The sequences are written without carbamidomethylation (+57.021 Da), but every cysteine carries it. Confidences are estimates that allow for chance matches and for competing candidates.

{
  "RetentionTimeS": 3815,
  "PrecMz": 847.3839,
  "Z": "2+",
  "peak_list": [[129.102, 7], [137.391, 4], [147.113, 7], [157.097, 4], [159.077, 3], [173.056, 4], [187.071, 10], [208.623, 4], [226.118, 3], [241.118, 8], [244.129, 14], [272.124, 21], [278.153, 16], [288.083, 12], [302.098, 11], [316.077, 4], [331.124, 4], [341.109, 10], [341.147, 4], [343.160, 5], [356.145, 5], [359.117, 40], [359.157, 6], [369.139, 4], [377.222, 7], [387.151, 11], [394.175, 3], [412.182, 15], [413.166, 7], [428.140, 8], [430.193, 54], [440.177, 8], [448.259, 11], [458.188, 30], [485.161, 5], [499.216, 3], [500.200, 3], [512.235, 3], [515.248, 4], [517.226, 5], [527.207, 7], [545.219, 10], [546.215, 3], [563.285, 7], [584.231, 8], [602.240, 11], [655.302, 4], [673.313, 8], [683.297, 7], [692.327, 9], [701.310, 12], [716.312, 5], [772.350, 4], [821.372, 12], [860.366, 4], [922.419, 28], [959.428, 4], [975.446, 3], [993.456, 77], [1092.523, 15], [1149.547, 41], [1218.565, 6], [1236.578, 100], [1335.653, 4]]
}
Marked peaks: 147.113 y1 +K, 278.153 y2 +M, 377.222 y3 +V, 448.259 y4 +A, 563.285 y5 +D, 692.327 y6 +E, 821.372 y7 +E, 922.419 y8 +T, 993.456 y9 +A, 1092.523 y10 +V, 1149.547 y11 +G, 1236.578 y12 +S, 1335.653 y13 +V, 187.071 b2 +AD, 302.098 b3 +D, 359.117 b4 +G, 458.188 b5 +V, 545.219 b6 +S, 602.240 b7 +G, 701.310 b8 +V, 772.350 b9 +A, 129.102 y1-H2O, 975.446 y9-H2O, 1218.565 y12-H2O, 341.109 b4-H2O, 440.177 b5-H2O, 527.207 b6-H2O, 584.231 b7-H2O, 683.297 b8-H2O, 159.077 a2, 331.124 a4, 430.193 a5, 517.226 a6, 673.313 a8, 157.097 int. GV, 173.056 int. DG, 226.118 int. GVS-H2O, 244.129 int. GVS, 272.124 int. DGV, 288.083 int. DDG, 359.157 int. DGVS, 387.151 int. DDGV
Best hit: ADDGVSGVATEEDAVMK
Probability: 99%
Modified residues: none
Elemental formula: C68H112N18O30S
Calculated mass: 1692.7512 Da
Bonds covered: 15 of 16
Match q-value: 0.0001
Measured neutral mass: 1692.753 Da
Order not fixed by the main ion series: A1-D2

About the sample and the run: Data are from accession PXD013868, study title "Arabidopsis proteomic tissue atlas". The sample comes from Arabidopsis thaliana. Experimental condition: strain: Columbia-0; genotype: wild type. Digestion was done with trypsin. Fragmentation: HCD; instrument: Q Exactive HF.